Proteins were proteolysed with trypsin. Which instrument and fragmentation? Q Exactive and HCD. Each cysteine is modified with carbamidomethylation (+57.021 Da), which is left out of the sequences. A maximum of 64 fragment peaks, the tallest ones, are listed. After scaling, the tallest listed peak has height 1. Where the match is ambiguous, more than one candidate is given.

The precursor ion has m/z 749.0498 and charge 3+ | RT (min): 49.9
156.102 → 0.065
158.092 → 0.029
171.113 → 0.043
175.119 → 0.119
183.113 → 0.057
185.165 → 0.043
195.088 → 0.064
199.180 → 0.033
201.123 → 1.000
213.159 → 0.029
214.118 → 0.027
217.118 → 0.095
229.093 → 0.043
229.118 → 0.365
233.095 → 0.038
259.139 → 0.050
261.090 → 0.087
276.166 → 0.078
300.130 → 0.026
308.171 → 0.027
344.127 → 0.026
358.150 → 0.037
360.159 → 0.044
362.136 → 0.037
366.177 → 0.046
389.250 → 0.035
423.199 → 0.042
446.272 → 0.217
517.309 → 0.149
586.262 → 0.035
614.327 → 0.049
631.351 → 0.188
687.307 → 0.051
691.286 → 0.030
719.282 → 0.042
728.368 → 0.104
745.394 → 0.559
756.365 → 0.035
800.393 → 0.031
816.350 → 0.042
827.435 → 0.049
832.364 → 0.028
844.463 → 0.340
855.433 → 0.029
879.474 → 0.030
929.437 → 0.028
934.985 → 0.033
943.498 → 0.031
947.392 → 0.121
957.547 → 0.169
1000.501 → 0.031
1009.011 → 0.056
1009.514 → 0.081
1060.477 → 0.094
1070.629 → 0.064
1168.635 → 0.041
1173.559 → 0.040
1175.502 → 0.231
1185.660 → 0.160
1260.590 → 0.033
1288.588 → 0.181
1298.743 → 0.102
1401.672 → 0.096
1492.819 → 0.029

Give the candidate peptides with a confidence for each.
{"DIMETYGHLDILVNNAGITR": "almost certain, 99%"}

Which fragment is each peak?
y1-NH3: 158.09
GI internal: 171.11
y1: 175.12
LV-CO internal: 185.17
GH internal: 195.09
a2: 201.12
LV internal: 213.16
VN internal: 214.12
NN internal: 229.09
b2: 229.12
ME-CO internal: 233.10
y2-NH3: 259.14
ME internal: 261.09
y2: 276.17
NNA internal: 300.13
GHL internal: 308.17
MET-H2O internal: 344.13
YGH internal: 358.15
b3: 360.16
MET internal: 362.14
HLD internal: 366.18
y3: 389.25
GHLD internal: 423.20
y4: 446.27
y5: 517.31
y6-NH3: 614.33
y6: 631.35
y7-NH3: 728.37
y7: 745.39
y8-NH3: 827.44
y8: 844.46
y17-NH3++: 934.99
y17++: 943.50
b8: 947.39
y9: 957.55
y18-NH3++: 1000.50
y18++: 1009.01
y18++ iso1: 1009.51
b9: 1060.48
y10: 1070.63
y11-NH3: 1168.64
b10: 1175.50
y11: 1185.66
a11: 1260.59
b11: 1288.59
y12: 1298.74
b12: 1401.67
y14: 1492.82

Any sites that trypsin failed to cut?
It has none.